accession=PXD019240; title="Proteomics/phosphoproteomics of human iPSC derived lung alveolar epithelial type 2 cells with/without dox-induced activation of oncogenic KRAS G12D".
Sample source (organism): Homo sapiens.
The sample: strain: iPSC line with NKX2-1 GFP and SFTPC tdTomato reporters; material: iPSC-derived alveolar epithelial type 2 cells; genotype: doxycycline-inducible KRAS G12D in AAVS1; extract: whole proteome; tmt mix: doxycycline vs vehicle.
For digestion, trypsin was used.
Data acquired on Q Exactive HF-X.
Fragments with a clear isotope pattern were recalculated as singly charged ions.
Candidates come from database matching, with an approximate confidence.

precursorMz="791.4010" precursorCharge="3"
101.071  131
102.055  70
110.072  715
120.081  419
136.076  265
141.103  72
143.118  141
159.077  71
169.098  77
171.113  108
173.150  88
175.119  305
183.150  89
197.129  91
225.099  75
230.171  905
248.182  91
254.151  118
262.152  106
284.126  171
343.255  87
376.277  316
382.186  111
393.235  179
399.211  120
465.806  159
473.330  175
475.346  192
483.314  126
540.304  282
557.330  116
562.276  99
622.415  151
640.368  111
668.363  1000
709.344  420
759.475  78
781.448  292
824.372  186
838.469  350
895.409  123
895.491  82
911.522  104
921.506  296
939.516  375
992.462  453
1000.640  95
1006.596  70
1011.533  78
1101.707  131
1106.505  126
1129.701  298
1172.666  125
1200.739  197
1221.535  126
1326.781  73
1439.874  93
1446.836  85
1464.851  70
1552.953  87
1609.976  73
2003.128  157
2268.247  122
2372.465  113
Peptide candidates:
* [+229.1629]-YFQIGTIVDNPADFYHSR - almost certain
Mods: a TMT 6/10/11-plex tag on the N-terminus
Mass error: +0.5 ppm
Cleavages seen: 16 of 17
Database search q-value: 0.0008
Stretches of unproven order: I7-V8
Annotated peaks: 668.363: b3 | 230.171: intact tag | 110.072: imm. H | 992.462: y8 | 709.344: y5 | 120.081: imm. F | 939.516: b6 | 838.469: b5 | 175.119: y1 | 921.506: b6-H2O | 781.448: b4 | 540.304: b2 | 136.076: imm. Y | 824.372: y6 | 393.235: b1 | 284.126: int PAD | 143.118: int IG-CO | 101.071: imm. Q | 1106.505: y9 | 1221.535: y10 | 895.409: y7 | 399.211: y3 | 640.368: a3 | 382.186: y3-NH3 | 171.113: int IG | 262.152: y2 | 911.522: a6 | 562.276: y4 | 169.098: int PA | 225.099: int HS | 141.103: int PA-CO | 159.077: int GT